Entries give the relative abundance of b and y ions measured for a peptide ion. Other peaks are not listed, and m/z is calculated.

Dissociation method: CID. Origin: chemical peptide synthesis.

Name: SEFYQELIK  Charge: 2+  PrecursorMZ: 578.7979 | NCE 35
217.082; 270 (b2)
260.197; 50 (y2)
364.150; 140 (b3)
373.281; 30 (y3)
470.761; 360 (y7²⁺)
502.324; 120 (y4)
527.214; 70 (b4)
535.282; 10 (y8²⁺)
630.382; 240 (y5)
655.272; 40 (b5)
784.315; 30 (b6)
793.445; 450 (y6)
897.399; 80 (b7)
940.514; 999 (y7)
1010.483; 190 (b8)

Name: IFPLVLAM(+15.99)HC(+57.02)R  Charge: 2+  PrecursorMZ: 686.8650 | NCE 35
261.160; 20 (b2)
335.150; 40 (y2)
358.213; 10 (b3)
402.186; 10 (y6²⁺)
451.720; 30 (y7²⁺)
471.297; 20 (b4)
472.209; 50 (y3)
508.262; 20 (y8²⁺)
556.789; 999 (y9²⁺)
570.365; 60 (b5)
599.809; 10 (b10²⁺)
619.244; 60 (y4)
630.323; 110 (y10²⁺)
754.486; 20 (b7)
803.365; 110 (y6)
901.522; 20 (b8)
902.434; 80 (y7)
1015.518; 20 (y8)
1038.580; 30 (b9)
1112.570; 90 (y9)
1198.611; 20 (b10)

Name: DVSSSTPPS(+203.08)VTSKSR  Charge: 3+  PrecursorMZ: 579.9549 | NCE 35
215.103; 150 (b2)
302.135; 40 (b3)
389.167; 10 (b4)
476.199; 20 (b5)
631.833; 140 (y10²⁺)
675.349; 260 (y11²⁺)
718.865; 160 (y12²⁺)
762.381; 999 (y13²⁺)

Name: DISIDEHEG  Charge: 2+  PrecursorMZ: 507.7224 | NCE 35
229.118; 240 (b2)
316.150; 60 (b3)
342.141; 30 (y3)
393.667; 60 (y7²⁺)
429.234; 80 (b4)
450.209; 30 (y8²⁺)
470.206; 20 (b8²⁺)
471.183; 60 (y4)
544.261; 20 (b5)
586.210; 230 (y5)
673.304; 20 (b6)
699.294; 120 (y6)
786.326; 999 (y7)

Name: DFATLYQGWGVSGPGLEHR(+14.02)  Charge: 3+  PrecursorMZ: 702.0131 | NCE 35
263.103; 110 (b2)
284.664; 10 (y4²⁺)
326.194; 30 (y2)
334.140; 70 (b3)
361.701; 20 (y6²⁺)
390.212; 80 (y7²⁺)
433.728; 50 (y8²⁺)
435.187; 90 (b4)
455.236; 20 (y3)
483.262; 30 (y9²⁺)
511.773; 150 (y10²⁺)
548.271; 160 (b5)
568.320; 60 (y4)
604.812; 80 (y11²⁺)
625.342; 30 (y5)
633.323; 250 (y12²⁺)
711.335; 30 (b6)
722.394; 30 (y6)
778.884; 879 (y14²⁺)
779.416; 689 (y7)
835.426; 549 (y15²⁺)
839.393; 40 (b7)
866.448; 70 (y8)
885.950; 719 (y16²⁺)
896.415; 30 (b8)
921.468; 999 (y17²⁺)
958.452; 40 (b18²⁺)
965.516; 150 (y9)
995.003; 30 (y18²⁺)
1082.494; 30 (b9)
1238.584; 20 (b11)

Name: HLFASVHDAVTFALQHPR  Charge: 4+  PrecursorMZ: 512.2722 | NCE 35
175.119; 50 (y1)
205.119; 40 (y3²⁺)
251.150; 200 (b2)
272.172; 350 (y2)
325.690; 120 (y5²⁺)
361.209; 90 (y6²⁺)
380.549; 30 (y10³⁺)
396.711; 170 (b7²⁺)
398.219; 40 (b3)
409.231; 509 (y3)
434.743; 60 (y7²⁺)
454.225; 260 (b8²⁺)
464.577; 430 (y12³⁺)
466.238; 80 (b13³⁺)
469.256; 20 (b4)
485.267; 110 (y8²⁺)
489.743; 240 (b9²⁺)
497.600; 50 (y13³⁺)
503.933; 60 (b14³⁺)
526.611; 60 (y14³⁺)
534.801; 100 (y9²⁺)
537.289; 519 (y4)
539.277; 220 (b10²⁺)
550.290; 120 (y15³⁺)
556.288; 40 (b5)
570.320; 150 (y10²⁺)
589.801; 330 (b11²⁺)
592.306; 250 (b16³⁺)
599.313; 559 (y16³⁺)
624.657; 10 (b17³⁺)
627.833; 450 (y11²⁺)
637.008; 380 (y17³⁺)
650.373; 250 (y5)
655.356; 280 (b6)
663.336; 260 (b12²⁺)
696.363; 150 (y12²⁺)
698.854; 999 (b13²⁺)
721.410; 100 (y6)
745.897; 20 (y13²⁺)
755.396; 110 (b14²⁺)
789.413; 80 (y14²⁺)
819.425; 90 (b15²⁺)
824.931; 90 (y15²⁺)
868.479; 40 (y7)
969.526; 20 (y8)
1077.548; 20 (b10)

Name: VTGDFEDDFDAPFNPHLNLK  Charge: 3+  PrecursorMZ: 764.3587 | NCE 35
361.221; 30 (y6²⁺)
373.172; 30 (b4)
374.240; 30 (y3)
418.243; 10 (y7²⁺)
487.324; 20 (y4)
520.240; 30 (b5)
540.303; 230 (y9²⁺)
575.822; 160 (y10²⁺)
624.383; 20 (y5)
633.336; 60 (y11²⁺)
649.283; 30 (b6)
706.870; 80 (y12²⁺)
721.436; 140 (y6)
821.897; 180 (y14²⁺)
835.478; 50 (y7)
879.337; 30 (b8)
886.418; 210 (y15²⁺)
959.952; 260 (y16²⁺)
982.547; 30 (y8)
1017.466; 90 (y17²⁺)
1026.405; 20 (b9)
1045.976; 999 (y18²⁺)
1072.982; 20 (b19²⁺)
1079.600; 120 (y9)
1096.500; 180 (y19²⁺)
1141.432; 90 (b10)
1150.637; 40 (y10)
1212.469; 60 (b11)
1265.664; 10 (y11)

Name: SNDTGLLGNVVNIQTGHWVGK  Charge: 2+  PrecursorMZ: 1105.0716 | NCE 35
475.178; 20 (b5)
489.282; 130 (y4)
570.301; 40 (y10²⁺)
588.262; 70 (b6)
619.836; 10 (y11²⁺)
626.341; 70 (y5)
669.370; 20 (y12²⁺)
683.362; 240 (y6)
701.346; 110 (b7)
754.902; 50 (y14²⁺)
758.368; 40 (b8)
784.410; 290 (y7)
811.444; 200 (y15²⁺)
860.934; 20 (b17²⁺)
872.411; 70 (b9)
896.497; 250 (y17²⁺)
912.469; 320 (y8)
947.021; 729 (y18²⁺)
953.974; 180 (b18²⁺)
971.479; 509 (b10)
1003.508; 130 (b19²⁺)
1004.534; 230 (y19²⁺)
1025.553; 270 (y9)
1032.019; 70 (b20²⁺)
1061.556; 230 (y20²⁺)
1070.548; 200 (b11)
1139.596; 729 (y10)
1184.591; 90 (b12)
1238.664; 629 (y11)
1297.675; 180 (b13)
1337.732; 270 (y12)
1425.733; 30 (b14)
1451.775; 140 (y13)
1508.797; 999 (y14)
1526.781; 60 (b15)
1621.881; 360 (y15)
1720.861; 170 (b17)
1791.986; 40 (y17)
1906.941; 130 (b18)

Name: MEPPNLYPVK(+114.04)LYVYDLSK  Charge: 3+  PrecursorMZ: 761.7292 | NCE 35
261.090; 130 (b2)
621.840; 87 (y9²⁺)
625.319; 130 (y5)
682.323; 87 (b6)
698.868; 43 (b11²⁺)
719.901; 348 (y11²⁺)
724.388; 174 (y6)
801.432; 87 (y12²⁺)
845.386; 174 (b7)
887.451; 217 (y7)
963.522; 130 (y15²⁺)
1000.535; 130 (y8)
1012.049; 999 (y16²⁺)

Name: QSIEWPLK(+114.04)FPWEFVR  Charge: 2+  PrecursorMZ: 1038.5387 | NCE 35
421.256; 80 (y3)
458.225; 30 (b4)
550.298; 30 (y4)
622.327; 10 (b9²⁺)
644.304; 30 (b5)
668.364; 30 (y9²⁺)
716.890; 569 (y10²⁺)
736.378; 70 (y5)
741.357; 10 (b6)
809.930; 559 (y11²⁺)
833.430; 789 (y6)
854.441; 20 (b7)
874.451; 100 (y12²⁺)
930.993; 110 (y13²⁺)
974.509; 180 (y14²⁺)
980.499; 679 (y7)
1096.579; 110 (b8)
1222.637; 170 (y8)
1243.647; 90 (b9)
1335.721; 70 (y9)
1432.774; 999 (y10)
1618.853; 150 (y11)
1655.822; 20 (b12)
1747.896; 30 (y12)

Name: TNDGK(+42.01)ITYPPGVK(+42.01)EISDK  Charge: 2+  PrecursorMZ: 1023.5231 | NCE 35
558.252; 20 (b5)
591.298; 10 (y5)
671.336; 30 (b6)
761.404; 30 (y6)
772.384; 10 (b7)
917.494; 230 (y8)
935.447; 180 (b8)
1014.547; 50 (y9)
1111.599; 999 (y10)
1274.663; 120 (y11)
1285.642; 10 (b12)
1375.710; 150 (y12)
1488.794; 70 (y13)
1697.875; 20 (b15)